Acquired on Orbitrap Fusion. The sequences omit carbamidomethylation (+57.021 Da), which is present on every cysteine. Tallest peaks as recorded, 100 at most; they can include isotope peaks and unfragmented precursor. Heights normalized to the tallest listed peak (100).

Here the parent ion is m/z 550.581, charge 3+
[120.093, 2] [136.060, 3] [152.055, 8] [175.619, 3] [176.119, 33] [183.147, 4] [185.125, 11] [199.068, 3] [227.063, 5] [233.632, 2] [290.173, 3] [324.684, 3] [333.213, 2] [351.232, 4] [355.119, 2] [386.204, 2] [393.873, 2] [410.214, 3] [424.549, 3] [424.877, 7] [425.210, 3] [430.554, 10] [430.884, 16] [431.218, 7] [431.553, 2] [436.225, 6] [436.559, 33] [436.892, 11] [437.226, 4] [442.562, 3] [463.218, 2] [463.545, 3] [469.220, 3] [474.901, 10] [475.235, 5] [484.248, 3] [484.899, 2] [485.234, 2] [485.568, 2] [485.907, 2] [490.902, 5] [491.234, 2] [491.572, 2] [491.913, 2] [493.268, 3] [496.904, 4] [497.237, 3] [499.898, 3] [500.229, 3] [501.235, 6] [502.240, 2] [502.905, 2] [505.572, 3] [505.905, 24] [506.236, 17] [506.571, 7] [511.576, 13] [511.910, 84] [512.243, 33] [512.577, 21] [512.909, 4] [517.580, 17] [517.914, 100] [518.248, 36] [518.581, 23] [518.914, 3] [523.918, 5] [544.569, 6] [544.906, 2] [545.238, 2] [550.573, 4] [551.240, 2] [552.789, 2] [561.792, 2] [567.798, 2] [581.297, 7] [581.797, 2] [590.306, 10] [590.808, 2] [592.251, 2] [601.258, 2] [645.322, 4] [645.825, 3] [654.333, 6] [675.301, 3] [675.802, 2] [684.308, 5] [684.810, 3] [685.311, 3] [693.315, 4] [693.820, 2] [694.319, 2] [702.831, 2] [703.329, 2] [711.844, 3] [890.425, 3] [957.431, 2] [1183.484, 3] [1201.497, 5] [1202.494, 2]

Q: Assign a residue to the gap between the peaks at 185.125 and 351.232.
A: The residue mass of arginine (R) with a heavy SILAC label is 166.109, which matches the gap of 166.107.

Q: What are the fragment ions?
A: 185.125 is y1; 351.232 is y2; 176.119 is y2^2; 233.632 is y3^2; 290.173 is y4^2; 469.220 is y11^3; 324.684 is y5-H3PO4^2; 410.214 is y7-H3PO4^2; 493.268 is y8-H3PO4^2; 561.792 is y9-H3PO4^2; 590.306 is y10-H3PO4^2; 654.333 is y11-H3PO4^2; 711.844 is y12-H3PO4^2; 227.063 is b2-H2O; 355.119 is b3-H2O; 1201.497 is b11-H3PO4; 601.258 is b11-H3PO4^2; 684.308 is b12-H3PO4^2; 517.914 is prec-H3PO4^3; 544.569 is prec-H2O^3; 550.573 is prec^3; 475.235 is int(HR[Label:13C(6)15N(4)]GN); 518.248 is prec-H3PO4^3+i; 518.581 is prec-H3PO4^3+2i; 518.914 is prec-H3PO4^3+3i; 544.906 is prec-H2O^3+i; 545.238 is prec-H2O^3+2i; 590.808 is y10-H3PO4^2+i; 684.810 is b12-H3PO4^2+i; 685.311 is b12-H3PO4^2+2i; 1202.494 is b11-H3PO4+i

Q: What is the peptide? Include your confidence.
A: EDQGHR[Label:13C(6)15N(4)]GNS[Phospho]LDR[Label:13C(6)15N(4)]R[Label:13C(6)15N(4)] [99%]